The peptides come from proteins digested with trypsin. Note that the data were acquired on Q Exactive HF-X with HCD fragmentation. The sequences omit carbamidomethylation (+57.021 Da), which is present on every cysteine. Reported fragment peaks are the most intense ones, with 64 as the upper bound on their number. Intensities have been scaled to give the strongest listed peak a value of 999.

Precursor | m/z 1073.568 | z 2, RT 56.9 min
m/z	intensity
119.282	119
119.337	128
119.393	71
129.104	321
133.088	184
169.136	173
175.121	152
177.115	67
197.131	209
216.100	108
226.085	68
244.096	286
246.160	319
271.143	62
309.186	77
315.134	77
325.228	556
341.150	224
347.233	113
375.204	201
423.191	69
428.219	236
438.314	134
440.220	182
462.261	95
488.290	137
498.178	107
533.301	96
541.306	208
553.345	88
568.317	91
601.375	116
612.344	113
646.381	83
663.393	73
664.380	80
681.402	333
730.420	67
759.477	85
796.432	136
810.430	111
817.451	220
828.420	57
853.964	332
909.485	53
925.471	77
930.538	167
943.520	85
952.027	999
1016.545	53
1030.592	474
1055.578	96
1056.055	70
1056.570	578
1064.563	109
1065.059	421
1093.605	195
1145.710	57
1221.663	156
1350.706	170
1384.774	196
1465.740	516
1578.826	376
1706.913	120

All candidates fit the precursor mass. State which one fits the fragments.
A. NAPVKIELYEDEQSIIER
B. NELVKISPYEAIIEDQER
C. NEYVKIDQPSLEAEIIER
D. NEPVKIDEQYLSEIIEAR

NEPVKIDEQYLSEIIEAR, labeled D.

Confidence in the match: firm, 99%
Assigned peaks:
  175.121 y1
  246.160 y2
  375.204 y3
  488.290 y4
  601.375 y5
  730.420 y6
  817.451 y7
  930.538 y8
  1093.605 y9
  1221.663 y10
  1350.706 y11
  1465.740 y12
  1578.826 y13
  1706.913 y14
  853.964 y14(2+)
  952.027 y16(2+)
  1016.545 y17(2+)
  244.096 b2
  341.150 b3
  440.220 b4
  568.317 b5
  681.402 b6
  796.432 b7
  925.471 b8
  943.520 y16-NH3(2+)
  226.085 b2-H2O
  423.191 b4-NH3
  663.393 b6-H2O
  664.380 b6-NH3
  216.100 a2
  1064.563 precursor-H2O(2+)
  1065.059 precursor-NH3(2+)
  169.136 int. PV-CO
  197.131 int. PV
  325.228 int. PVK
  438.314 int. PVKI
  553.345 int. PVKID